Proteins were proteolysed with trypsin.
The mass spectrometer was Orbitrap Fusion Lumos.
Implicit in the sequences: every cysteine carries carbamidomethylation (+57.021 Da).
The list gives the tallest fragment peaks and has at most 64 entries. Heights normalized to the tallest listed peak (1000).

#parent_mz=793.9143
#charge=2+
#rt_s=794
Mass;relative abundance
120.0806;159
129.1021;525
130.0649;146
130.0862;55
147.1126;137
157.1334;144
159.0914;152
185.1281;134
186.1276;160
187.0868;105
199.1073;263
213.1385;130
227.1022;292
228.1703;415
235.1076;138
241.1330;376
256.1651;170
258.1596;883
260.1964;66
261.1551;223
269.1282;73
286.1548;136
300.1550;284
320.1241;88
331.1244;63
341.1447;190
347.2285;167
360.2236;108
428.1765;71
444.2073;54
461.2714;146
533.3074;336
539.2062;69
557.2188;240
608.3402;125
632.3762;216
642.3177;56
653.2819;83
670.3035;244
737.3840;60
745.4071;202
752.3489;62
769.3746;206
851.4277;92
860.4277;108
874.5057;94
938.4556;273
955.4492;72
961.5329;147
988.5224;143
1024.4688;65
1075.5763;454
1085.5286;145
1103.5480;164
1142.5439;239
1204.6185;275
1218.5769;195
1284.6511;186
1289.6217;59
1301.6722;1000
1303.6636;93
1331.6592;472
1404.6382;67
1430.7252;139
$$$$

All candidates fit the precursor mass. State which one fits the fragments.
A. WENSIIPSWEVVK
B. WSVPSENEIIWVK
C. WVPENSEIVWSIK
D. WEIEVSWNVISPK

C = WVPENSEIVWSIK. Matches among the b and y ions: 1 for A, 1 for B, 12 for C and 1 for D.

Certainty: secure
Assignments:
y1-H2O 129.1021
y1-NH3 130.0862
y1 147.1126
imm W 159.0914
a2 258.1596
y2 260.1964
b2 286.1548
internal ENS 331.1244
internal PEN 341.1447
y3 347.2285
internal PENS 428.1765
internal NSEI 444.2073
y4 533.3074
internal PENSE 557.2188
y5 632.3762
internal PENSEI 670.3035
y7 874.5057
b8 955.4492
y8 961.5329
y9 1075.5763
y10 1204.6185
y11-NH3 1284.6511
y11 1301.6722